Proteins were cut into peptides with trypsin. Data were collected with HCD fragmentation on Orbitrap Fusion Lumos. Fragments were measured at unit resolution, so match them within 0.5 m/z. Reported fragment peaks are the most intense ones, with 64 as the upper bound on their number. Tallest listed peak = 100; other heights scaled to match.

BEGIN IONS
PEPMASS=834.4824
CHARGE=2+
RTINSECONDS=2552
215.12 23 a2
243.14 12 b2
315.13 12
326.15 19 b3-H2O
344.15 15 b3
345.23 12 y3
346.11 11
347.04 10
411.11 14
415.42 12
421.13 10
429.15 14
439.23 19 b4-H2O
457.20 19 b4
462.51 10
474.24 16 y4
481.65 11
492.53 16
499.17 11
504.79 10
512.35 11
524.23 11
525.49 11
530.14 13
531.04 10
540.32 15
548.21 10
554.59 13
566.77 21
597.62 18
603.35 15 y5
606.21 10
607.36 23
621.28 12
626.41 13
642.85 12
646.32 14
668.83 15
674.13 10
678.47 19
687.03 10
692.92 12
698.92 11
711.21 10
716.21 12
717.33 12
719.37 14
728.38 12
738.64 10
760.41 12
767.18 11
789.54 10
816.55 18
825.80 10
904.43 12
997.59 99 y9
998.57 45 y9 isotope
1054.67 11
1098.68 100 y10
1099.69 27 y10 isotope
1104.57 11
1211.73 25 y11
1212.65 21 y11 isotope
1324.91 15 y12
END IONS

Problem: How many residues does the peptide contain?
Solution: Its length is 15 residues.

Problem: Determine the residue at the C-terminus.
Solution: Arginine [R].

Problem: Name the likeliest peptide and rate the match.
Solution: EITLITPIAIEEGLR (99%)

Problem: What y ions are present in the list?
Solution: y3, y4, y5, y9, y10, y11 and y12.

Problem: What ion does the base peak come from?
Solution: Ion y10 is the peak at m/z 1098.68: the last 10 residues (TPIAIEEGLR), charge 1+.